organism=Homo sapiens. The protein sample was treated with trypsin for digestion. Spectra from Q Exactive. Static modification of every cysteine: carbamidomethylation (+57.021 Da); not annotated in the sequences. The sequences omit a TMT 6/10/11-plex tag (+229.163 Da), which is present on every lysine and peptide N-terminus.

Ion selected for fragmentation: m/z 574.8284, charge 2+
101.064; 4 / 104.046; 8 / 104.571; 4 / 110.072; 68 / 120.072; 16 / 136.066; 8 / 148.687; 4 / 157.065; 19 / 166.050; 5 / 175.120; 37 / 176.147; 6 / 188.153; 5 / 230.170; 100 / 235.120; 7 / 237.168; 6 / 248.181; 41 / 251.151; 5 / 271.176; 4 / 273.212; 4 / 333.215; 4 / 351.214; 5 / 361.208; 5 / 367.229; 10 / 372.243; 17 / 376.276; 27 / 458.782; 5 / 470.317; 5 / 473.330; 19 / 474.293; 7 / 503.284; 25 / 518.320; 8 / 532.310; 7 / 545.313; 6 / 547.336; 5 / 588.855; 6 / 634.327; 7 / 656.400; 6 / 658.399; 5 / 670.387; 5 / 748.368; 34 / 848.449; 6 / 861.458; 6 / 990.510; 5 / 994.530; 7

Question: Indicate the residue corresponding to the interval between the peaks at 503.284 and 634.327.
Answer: The separation is 131.043, consistent with methionine (M) at residue mass 131.040.

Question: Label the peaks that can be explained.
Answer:
- 175.120: y1
- 848.449: y7
- 372.243: b2
- 503.284: b3
- 634.327: b4
- 748.368: b5
- 861.458: b6
- 271.176: y2-NH3
- 273.212: a1
- 230.170: tag ion

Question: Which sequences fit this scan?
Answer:
1. AAMMNLLR [near certain]

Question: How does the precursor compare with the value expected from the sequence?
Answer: The calculated m/z comes out at 574.8277, for an error of +1.2 ppm.

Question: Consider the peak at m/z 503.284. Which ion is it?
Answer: The m/z 503.284 peak is b3, meaning the first 3 residues (AAM), charge 1+.

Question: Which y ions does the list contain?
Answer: y1 and y7.

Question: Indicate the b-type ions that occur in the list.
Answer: b2, b3, b4, b5 and b6.